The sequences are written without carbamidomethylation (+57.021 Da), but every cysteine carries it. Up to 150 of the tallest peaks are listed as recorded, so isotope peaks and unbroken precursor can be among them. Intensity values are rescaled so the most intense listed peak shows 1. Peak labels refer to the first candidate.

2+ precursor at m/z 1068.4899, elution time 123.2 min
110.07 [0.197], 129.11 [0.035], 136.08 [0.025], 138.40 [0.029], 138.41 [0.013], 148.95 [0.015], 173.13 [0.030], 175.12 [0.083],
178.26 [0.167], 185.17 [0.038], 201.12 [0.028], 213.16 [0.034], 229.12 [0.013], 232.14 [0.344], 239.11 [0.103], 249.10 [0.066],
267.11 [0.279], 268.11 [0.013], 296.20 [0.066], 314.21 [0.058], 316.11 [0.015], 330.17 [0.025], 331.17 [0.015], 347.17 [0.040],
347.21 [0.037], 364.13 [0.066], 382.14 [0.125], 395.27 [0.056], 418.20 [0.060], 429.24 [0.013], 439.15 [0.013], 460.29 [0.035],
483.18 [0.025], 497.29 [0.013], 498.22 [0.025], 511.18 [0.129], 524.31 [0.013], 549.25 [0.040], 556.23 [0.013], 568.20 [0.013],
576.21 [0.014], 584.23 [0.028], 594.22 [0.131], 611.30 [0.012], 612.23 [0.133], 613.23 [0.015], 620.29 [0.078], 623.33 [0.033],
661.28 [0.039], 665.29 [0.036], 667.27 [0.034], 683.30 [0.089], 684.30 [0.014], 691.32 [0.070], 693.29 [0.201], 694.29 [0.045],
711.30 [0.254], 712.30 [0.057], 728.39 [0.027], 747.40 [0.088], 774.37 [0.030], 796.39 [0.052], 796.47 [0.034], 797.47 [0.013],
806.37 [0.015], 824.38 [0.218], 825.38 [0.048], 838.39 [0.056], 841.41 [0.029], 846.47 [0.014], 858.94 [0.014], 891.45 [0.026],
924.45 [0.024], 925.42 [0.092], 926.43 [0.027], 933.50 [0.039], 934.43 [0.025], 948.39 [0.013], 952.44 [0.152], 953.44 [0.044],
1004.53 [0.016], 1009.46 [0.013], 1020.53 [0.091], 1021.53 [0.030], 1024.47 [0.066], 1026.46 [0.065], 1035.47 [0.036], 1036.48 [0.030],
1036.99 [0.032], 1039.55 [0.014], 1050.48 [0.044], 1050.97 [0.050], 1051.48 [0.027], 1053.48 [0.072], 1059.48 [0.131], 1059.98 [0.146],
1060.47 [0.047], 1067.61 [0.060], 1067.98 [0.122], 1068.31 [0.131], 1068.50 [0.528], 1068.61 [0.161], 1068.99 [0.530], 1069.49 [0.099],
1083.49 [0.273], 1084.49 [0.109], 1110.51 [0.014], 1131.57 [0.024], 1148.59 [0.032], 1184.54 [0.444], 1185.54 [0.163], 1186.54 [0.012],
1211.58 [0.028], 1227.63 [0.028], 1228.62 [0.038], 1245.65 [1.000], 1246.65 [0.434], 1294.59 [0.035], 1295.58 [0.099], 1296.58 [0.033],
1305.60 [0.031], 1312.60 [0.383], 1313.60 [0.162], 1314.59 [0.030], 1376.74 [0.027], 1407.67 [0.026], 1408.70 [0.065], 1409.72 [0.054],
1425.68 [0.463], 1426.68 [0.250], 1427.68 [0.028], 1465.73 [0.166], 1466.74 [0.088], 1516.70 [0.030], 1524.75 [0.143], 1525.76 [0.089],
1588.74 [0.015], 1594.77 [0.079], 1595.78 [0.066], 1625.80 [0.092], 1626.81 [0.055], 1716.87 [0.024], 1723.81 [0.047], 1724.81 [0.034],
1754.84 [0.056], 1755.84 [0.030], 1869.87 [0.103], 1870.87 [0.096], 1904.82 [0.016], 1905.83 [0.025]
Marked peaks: 110.07: imm(H), 173.13: int. TV-CO, 175.12: y1, 201.12: int. TV, 232.14: y2, 239.11: a2, 249.10: b2-H2O, 267.11: b2, 268.11: b2 M+1, 330.17: int. ETV, 347.17: y3, 364.13: b3-H2O, 382.14: b3, 418.20: y4, 483.18: a4, 511.18: b4, 549.25: y5, 584.23: a5, 594.22: b5-H2O, 612.23: b5, 613.23: b5 M+1, 620.29: y6, 683.30: a6, 684.30: a6 M+1, 691.32: y7, 693.29: b6-H2O, 694.29: b6-H2O M+1, 711.30: b6, 712.30: b6 M+1, 796.39: a7, 806.37: b7-H2O, 824.38: b7, 825.38: b7 M+1, 838.39: y8, 925.42: y9, 926.43: y9 M+1, 934.43: b8-H2O, 952.44: b8, 953.44: b8 M+1, 1026.46: y10, 1035.47: b9-H2O, 1036.48: b9-H2O M+1, 1053.48: b9, 1059.48: prec-H2O++, 1059.98: prec-H2O++ M+1, 1068.50: prec++, 1068.99: prec++ M+1, 1069.49: prec++ M+2, 1083.49: y11, 1084.49: y11 M+1, 1110.51: b10, 1184.54: y12, 1185.54: y12 M+1, 1186.54: y12 M+2, 1294.59: y13-H2O, 1295.58: y13-NH3, 1296.58: y13-NH3 M+1, 1312.60: y13, 1313.60: y13 M+1, 1314.59: y13 M+2, 1407.67: y14-H2O, 1425.68: y14, 1426.68: y14 M+1, 1427.68: y14 M+2, 1516.70: b14, 1524.75: y15, 1525.76: y15 M+1, 1625.80: y16, 1626.81: y16 M+1, 1754.84: y17, 1755.84: y17 M+1, 1869.87: y18, 1870.87: y18 M+1, 1904.82: b18, 1905.83: b18 M+1
Top candidate: HEDETVLQTGTSFAAMADGR
Confidence in the match: 0.99
Other contenders: none close
Theoretical neutral mass: 2134.9589 Da
Matched intensity: 65%
Backbone bonds with an ion: 18 of 19
Protein: Hypothetical conserved protein (RHE_CH00454, Q2KD11)
Neutral mass: 2134.965 Da
Probably mixed in: LVTVEEGYPQSSVGTEIATR [z=2] - 213.16: b2, 314.21: b3, 347.21: y3, 460.29: y4, 728.39: b7, 747.40: y7, 846.47: y8, 891.45: b8, 933.50: y9, 1020.53: y10, 1148.59: y11, 1245.65: y12, 1465.73: y14, 1594.77: y15, 1723.81: y16

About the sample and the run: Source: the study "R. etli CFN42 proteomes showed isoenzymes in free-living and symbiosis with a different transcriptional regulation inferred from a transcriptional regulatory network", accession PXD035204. Origin (species): Rhizobium etli CFN 42. Comparative proteomics of Rhizobium etli CFN42 grown free-living for 6 h in ammonium-succinate minimal medium versus bacteroids isolated from Phaseolus vulgaris nodules at 18 days post-inoculation. Protein profiles were used to identify condition-specific isoenzymes and to infer transcriptional regulatory networks for each state. Sample details: strain: CFN42; material: free-living cells; setting: free-living culture; time: 6 h growth; medium: minimal medium with ammonium chloride and succinate. The proteins were cleaved with trypsin. Acquisition: HCD on LTQ.